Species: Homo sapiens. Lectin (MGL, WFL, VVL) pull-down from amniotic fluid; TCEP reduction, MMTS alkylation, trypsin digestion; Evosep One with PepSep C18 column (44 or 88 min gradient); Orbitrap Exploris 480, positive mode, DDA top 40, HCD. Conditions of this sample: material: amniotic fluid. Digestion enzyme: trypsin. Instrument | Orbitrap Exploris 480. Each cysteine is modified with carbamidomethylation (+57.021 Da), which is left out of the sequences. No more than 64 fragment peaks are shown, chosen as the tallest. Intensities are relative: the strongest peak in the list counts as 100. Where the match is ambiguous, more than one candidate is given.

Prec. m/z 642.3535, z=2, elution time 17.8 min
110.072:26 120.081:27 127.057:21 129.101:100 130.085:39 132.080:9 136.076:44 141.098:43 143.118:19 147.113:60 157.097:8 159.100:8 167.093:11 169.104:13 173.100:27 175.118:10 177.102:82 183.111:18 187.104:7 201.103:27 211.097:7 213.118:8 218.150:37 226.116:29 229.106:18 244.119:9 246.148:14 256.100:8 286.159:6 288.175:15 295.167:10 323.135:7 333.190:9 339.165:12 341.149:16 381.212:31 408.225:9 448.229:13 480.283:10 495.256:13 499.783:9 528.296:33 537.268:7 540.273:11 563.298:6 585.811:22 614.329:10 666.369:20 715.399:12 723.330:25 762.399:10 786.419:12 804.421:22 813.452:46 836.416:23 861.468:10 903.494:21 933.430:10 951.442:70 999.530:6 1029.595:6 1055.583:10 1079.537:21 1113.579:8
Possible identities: no confident match
Neutral mass: 1282.692 Da